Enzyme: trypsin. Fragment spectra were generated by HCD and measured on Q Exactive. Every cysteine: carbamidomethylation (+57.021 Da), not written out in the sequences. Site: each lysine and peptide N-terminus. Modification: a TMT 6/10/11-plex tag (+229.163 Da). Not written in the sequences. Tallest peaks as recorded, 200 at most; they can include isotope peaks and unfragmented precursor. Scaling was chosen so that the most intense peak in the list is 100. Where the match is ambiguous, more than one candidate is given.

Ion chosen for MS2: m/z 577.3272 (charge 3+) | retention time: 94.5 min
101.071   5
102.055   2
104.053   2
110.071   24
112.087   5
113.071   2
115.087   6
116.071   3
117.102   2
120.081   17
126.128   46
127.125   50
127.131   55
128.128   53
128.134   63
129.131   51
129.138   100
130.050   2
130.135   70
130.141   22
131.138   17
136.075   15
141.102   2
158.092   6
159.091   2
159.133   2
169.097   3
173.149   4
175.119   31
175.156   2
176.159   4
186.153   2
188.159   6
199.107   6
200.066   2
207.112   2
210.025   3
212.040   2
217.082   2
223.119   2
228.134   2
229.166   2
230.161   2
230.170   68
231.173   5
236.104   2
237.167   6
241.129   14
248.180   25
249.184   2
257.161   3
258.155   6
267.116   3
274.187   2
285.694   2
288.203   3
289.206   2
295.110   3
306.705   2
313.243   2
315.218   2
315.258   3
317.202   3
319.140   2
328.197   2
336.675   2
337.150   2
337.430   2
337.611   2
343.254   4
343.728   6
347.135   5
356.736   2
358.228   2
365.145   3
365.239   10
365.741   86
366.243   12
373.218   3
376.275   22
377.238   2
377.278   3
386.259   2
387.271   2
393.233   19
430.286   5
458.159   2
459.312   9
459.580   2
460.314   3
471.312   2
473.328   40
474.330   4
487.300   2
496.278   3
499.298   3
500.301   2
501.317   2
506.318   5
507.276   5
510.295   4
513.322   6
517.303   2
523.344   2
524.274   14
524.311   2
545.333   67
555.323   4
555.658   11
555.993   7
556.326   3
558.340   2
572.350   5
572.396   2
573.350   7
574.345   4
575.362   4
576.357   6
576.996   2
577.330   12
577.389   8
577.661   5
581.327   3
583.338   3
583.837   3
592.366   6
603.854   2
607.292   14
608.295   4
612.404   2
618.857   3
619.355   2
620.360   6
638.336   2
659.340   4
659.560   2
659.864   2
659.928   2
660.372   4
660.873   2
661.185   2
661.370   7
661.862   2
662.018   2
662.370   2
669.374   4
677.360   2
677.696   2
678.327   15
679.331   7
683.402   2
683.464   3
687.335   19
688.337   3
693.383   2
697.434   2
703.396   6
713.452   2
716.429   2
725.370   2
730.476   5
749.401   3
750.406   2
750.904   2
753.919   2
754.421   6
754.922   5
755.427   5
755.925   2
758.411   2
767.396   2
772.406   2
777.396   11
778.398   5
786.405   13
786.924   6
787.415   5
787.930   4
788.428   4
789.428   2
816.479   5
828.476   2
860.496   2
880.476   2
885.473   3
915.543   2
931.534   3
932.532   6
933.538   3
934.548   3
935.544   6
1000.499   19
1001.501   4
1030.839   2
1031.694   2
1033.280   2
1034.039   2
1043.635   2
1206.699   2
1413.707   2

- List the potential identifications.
  YMYVVDTRPK
Match probability: 99%

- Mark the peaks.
  y1 = 376.275 | y2 = 473.328 | y2^2 = 237.167 | y3^2 = 315.218 | y4 = 730.476 | y4^2 = 365.741 | y7 = 1043.635 | y8 = 1206.699 | y8^2 = 603.854 | y9^2 = 669.374 | b1 = 393.233 | b2 = 524.274 | b3 = 687.335 | b4 = 786.405 | b5 = 885.473 | b6 = 1000.499 | y3-17 = 612.404 | y3-17^2 = 306.705 | y4-17 = 713.452 | y4-18^2 = 356.736 | y5-17 = 828.476 | y7-18^2 = 513.322 | y9-18^2 = 660.372 | a1 = 365.239 | a2 = 496.278 | a3 = 659.340 | a4 = 758.411 | parent^3 = 577.330 | Imm-M = 104.053 | Imm-R-17 = 112.087 | Imm-Y = 136.075 | intact tag = 230.170 | reporter ion = 126.128 | reporter ion = 127.125 | reporter ion = 127.131 | reporter ion = 128.128 | reporter ion = 128.134 | reporter ion = 129.131 | reporter ion = 129.138 | reporter ion = 130.135 | reporter ion = 130.141 | reporter ion = 131.138 | intact tag isotope = 231.173 | y4^2 isotope = 366.243 | y1 isotope = 377.278 | y2 isotope = 474.330 | parent^3 isotope = 577.661 | y9-18^2 isotope = 660.873 | b3 isotope = 688.337 | b4 isotope = 787.415 | b6 isotope = 1001.501

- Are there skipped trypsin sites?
  None.